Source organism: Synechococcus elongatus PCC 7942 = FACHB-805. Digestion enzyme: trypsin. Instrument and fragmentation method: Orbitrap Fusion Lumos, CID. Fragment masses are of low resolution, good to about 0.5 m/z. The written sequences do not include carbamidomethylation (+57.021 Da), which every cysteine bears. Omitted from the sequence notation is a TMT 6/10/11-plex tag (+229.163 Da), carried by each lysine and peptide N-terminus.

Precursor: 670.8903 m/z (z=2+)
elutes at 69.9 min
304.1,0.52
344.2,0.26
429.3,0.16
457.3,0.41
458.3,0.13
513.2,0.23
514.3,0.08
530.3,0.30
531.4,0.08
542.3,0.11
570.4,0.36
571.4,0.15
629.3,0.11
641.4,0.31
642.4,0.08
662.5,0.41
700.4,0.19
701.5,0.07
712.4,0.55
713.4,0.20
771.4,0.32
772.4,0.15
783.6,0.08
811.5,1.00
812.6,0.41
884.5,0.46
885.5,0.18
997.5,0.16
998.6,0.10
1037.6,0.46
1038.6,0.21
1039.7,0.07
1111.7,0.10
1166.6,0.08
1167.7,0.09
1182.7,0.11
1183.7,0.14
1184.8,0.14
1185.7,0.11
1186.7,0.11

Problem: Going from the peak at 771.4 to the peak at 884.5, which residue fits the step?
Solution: It works out to 113.1, which fits leucine or isoleucine (L/I) (residue mass 113.1).

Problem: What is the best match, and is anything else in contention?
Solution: NILAAVPEER
Confidence: 0.99
Runners-up: none found

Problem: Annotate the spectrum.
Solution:
b6: 811.5
b5: 712.4
y2: 304.1
b8: 1037.6
y8: 884.5
b6 13C: 812.6
b2: 457.3
b3: 570.4
y7: 771.4
b4: 641.4
y4: 530.3
b1: 344.2
y4-17: 513.2
b8 13C: 1038.6
b5 13C: 713.4
y6: 700.4
y8 13C: 885.5
y9: 997.5
a2: 429.3
y7 13C: 772.4
b3 13C: 571.4
b2 13C: 458.3
y5: 629.3
a3: 542.3
y9 13C: 998.6
y4-17 13C: 514.3
b4 13C: 642.4
y4 13C: 531.4
b9: 1166.6
a6: 783.6
y6 13C: 701.5

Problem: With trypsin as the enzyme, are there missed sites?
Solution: No.

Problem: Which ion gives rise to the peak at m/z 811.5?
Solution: The ion at m/z 811.5 is b6, corresponding to the first 6 residues (NILAAV), charge 1+.

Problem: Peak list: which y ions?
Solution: y2, y4, y5, y6, y7, y8 and y9.